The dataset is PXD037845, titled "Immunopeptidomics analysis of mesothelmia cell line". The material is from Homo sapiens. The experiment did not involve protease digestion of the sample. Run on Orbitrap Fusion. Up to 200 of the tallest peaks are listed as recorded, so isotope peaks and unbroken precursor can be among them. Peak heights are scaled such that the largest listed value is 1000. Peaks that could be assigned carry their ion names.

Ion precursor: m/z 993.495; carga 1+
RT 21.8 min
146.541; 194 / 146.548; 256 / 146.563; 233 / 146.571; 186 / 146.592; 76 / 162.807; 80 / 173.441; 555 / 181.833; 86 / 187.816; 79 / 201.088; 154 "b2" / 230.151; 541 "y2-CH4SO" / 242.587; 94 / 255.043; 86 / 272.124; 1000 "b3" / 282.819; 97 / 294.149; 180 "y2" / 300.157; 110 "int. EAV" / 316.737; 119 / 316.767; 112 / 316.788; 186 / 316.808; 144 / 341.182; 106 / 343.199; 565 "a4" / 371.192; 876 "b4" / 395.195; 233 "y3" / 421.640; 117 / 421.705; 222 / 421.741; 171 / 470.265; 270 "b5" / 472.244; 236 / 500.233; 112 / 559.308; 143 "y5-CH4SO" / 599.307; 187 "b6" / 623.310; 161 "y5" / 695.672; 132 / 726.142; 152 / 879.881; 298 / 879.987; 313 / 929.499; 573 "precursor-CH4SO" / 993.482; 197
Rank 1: AEAVVETKM[+15.9949]
Reliability: high, 99%
Modifications: oxidation on M9; Monoisotopic mass: 992.4848 Da; Protein match: Peptidyl-glycine alpha-amidating monooxygenase (PAM, P19021); Protein positions: 830-838; Species: Homo sapiens; Stretches of unproven order: A1-E2, K8-M9